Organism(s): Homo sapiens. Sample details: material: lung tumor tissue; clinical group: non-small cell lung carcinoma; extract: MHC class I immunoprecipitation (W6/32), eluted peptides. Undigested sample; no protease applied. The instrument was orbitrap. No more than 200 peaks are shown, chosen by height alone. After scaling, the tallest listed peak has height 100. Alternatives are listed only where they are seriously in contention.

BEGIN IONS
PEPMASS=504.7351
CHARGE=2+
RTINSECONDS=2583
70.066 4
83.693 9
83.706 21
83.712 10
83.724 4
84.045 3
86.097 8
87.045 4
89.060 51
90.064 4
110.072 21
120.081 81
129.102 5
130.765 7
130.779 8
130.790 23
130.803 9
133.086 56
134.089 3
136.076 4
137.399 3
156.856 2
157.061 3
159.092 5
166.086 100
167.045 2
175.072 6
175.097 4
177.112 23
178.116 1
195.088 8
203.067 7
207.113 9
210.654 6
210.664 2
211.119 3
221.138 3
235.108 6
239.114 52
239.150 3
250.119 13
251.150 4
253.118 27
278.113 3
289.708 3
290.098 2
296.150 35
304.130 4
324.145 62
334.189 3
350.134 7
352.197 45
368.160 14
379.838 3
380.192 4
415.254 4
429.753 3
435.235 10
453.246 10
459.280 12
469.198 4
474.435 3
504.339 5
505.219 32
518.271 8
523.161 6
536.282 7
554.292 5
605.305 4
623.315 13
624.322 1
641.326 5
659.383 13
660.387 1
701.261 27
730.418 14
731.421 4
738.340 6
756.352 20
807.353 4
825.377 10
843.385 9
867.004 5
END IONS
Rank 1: THITTSDSF (very strong, 99%)
Modified residues: none
Formula: C43H65N11O17
Calculated monoisotopic mass: 1007.4560 Da
Matched intensity: 44%
Cleavages seen: 7 of 8
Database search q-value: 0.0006
Organism: Homo sapiens
Residues the ladder does not order: T1-H2
Fragment matches:
mz,ion
86.097,imm. L/I
110.072,imm. H
120.081,imm. F
166.086,y1
175.072,internal SD-28
203.067,internal SD
211.119,a2
235.108,y2-18
239.114,b2
251.150,internal HI
253.118,y2
290.098,internal SDS
334.189,b3-18
350.134,y3-18
352.197,b3
435.235,b4-18
453.246,b4
536.282,b5-18
554.292,b5
623.315,b6-18
624.322,b6-18 isotope
641.326,b6
738.340,b7-18
756.352,b7
825.377,b8-18
843.385,b8